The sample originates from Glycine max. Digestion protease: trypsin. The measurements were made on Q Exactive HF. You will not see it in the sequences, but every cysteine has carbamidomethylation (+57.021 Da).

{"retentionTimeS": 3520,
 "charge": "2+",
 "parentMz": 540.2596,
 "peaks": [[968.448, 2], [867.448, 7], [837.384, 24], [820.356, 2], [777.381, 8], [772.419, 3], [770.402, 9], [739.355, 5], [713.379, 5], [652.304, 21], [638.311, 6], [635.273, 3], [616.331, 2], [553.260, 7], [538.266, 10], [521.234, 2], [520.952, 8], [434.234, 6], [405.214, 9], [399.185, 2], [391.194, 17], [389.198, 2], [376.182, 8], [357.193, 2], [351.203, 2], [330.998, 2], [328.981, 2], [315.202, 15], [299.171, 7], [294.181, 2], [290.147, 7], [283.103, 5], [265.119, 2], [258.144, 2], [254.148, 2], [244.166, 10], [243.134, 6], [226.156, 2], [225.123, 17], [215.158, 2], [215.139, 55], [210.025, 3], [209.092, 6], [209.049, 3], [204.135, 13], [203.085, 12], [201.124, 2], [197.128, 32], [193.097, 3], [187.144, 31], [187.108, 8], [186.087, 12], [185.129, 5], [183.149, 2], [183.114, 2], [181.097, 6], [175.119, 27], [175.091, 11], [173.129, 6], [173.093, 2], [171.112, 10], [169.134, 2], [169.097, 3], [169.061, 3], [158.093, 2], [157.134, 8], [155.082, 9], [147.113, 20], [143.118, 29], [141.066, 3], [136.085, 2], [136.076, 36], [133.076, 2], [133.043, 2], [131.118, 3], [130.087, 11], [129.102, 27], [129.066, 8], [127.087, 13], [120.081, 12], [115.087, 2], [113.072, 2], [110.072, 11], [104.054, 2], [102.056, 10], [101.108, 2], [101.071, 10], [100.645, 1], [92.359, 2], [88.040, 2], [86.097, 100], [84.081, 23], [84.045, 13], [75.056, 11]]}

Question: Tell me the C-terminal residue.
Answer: It is arginine (R).

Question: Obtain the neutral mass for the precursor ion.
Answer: 1078.505 Da, found by subtracting 1.00728 from the m/z and multiplying the difference by 2.

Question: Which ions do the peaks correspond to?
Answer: y1 +R = 175.12, y2 +D = 290.15, y3 +T = 391.19, y4 +F = 538.27, y5 +N = 652.30, y7 +GQ = 837.38, b2 +EL = 243.13, y1-NH3 = 158.09, y4-NH3 = 521.23, y5-NH3 = 635.27, y7-NH3 = 820.36, b2-H2O = 225.12, a1 = 102.06, a2 = 215.14, LGQ internal = 299.17, immonium E-H2O = 84.05, immonium L/I = 86.10, immonium D = 88.04, immonium Q = 101.07, immonium F = 120.08

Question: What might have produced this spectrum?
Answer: ELGQNFTDR [firm]

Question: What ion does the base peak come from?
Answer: The signal at m/z 86.097 is annotated immonium L/I: the immonium ion of leucine or isoleucine.